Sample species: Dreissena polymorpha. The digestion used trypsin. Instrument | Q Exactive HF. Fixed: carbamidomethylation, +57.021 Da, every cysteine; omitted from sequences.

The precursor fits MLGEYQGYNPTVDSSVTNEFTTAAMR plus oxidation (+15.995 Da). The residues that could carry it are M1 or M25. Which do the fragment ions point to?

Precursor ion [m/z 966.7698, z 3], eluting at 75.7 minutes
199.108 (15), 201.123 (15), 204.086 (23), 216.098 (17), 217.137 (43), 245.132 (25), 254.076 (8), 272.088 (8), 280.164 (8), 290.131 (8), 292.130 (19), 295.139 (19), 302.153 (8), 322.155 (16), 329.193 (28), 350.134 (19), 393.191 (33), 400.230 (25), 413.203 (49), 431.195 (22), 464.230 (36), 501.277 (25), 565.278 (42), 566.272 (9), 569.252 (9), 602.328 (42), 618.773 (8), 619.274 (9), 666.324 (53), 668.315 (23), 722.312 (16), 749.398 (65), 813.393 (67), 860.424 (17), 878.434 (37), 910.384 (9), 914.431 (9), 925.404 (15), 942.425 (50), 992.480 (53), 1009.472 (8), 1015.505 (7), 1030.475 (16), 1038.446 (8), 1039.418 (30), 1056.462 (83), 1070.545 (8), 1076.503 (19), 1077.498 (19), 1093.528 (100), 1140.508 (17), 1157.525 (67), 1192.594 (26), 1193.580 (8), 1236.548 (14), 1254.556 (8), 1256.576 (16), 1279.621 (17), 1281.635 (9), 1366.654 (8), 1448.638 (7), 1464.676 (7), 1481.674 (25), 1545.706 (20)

Judged by y7 at 813.393, b9 at 1056.462 and y10 at 1157.525, the fit is to M25 and not to M1. The location is M25: MLGEYQGYNPTVDSSVTNEFTTAAM(+15.99)R.

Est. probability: 99%
Labelled peaks: [(199.108, "int PT"), (201.123, "int TV"), (216.098, "int TN"), (217.137, "a2"), (245.132, "b2"), (292.130, "int YQ"), (302.153, "b3"), (322.155, "y2"), (329.193, "y3-CH4SO"), (350.134, "int GEY"), (393.191, "y3"), (400.230, "y4-CH4SO"), (413.203, "int PTVD"), (431.195, "b4"), (464.230, "y4"), (501.277, "y5-CH4SO"), (565.278, "y5"), (602.328, "y6-CH4SO"), (666.324, "y6"), (722.312, "b6"), (749.398, "y7-CH4SO"), (813.393, "y7"), (878.434, "y8-CH4SO"), (925.404, "y8-NH3"), (942.425, "y8"), (992.480, "y9-CH4SO"), (1038.446, "b9-H2O"), (1039.418, "b9-NH3"), (1056.462, "b9"), (1093.528, "y10-CH4SO"), (1140.508, "y10-NH3"), (1157.525, "y10"), (1192.594, "y11-CH4SO"), (1236.548, "b11-H2O"), (1254.556, "b11"), (1256.576, "y11"), (1279.621, "y12-CH4SO"), (1366.654, "y13-CH4SO"), (1545.706, "y14")]